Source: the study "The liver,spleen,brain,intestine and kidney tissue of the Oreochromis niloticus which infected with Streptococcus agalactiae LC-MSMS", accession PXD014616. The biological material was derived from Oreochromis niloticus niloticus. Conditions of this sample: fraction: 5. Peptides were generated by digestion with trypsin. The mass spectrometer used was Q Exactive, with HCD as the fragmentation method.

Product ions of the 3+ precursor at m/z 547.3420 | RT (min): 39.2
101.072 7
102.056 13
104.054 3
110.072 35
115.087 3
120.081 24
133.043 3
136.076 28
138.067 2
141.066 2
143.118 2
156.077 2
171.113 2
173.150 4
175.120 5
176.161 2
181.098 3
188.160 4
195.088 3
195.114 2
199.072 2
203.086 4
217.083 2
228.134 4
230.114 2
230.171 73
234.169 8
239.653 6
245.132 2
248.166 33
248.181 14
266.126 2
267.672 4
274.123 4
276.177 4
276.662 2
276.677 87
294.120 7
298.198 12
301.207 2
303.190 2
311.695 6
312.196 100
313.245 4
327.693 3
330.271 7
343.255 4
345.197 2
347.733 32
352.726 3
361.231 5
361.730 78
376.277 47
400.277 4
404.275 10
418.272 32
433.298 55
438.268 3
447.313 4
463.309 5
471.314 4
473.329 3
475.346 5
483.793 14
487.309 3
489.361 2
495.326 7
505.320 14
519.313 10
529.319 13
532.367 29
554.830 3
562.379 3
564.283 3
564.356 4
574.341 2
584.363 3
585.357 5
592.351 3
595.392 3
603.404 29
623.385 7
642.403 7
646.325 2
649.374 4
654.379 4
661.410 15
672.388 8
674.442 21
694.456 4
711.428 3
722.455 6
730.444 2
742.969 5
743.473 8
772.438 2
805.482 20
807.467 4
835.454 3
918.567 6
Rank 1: (+229.16)-KHGAVIMAAVGK(+229.16) - 95%
Modified residues: a TMT 6/10/11-plex tag on the N-terminus and a TMT 6/10/11-plex tag on K12; Precursor mass error: +2.0 ppm; Matched intensity: 67%; Cleavages seen: 10 of 11; Source protein: Hemoglobin subunit alpha-B (LOC109201896, A0A669CKH1); Residues: 59-70; Protein's organism: Oreochromis niloticus; Observed mass: 1639.004 Da; Residues whose order the peaks leave open: K1-H2
Fragment matches: 104.05 is immonium M | 110.07 is immonium H | 143.12 is internal AV-CO | 171.11 is internal AV | 195.09 is internal HG | 203.09 is internal MA | 228.13 is internal GAV | 230.17 is cleaved tag | 239.65 is b_2-NH3++ | 245.13 is internal IM | 248.17 is b_2++ | 266.13 is internal HGA | 267.67 is b_3-H2O++ | 274.12 is internal MAA | 276.68 is b_3++ | 303.19 is b_4-H2O++ | 312.20 is b_4++ | 330.27 is a_1 | 352.73 is b_5-H2O++ | 361.73 is b_5++ | 376.28 is y_1 | 418.27 is b_6++ | 433.30 is y_2 | 483.79 is b_7++ | 495.33 is b_2 | 519.31 is b_8++ | 532.37 is y_3 | 554.83 is b_9++ | 595.39 is a_4 | 603.40 is y_4 | 623.39 is b_4 | 674.44 is y_5 | 694.46 is a_5 | 722.46 is b_5 | 805.48 is y_6 | 918.57 is y_7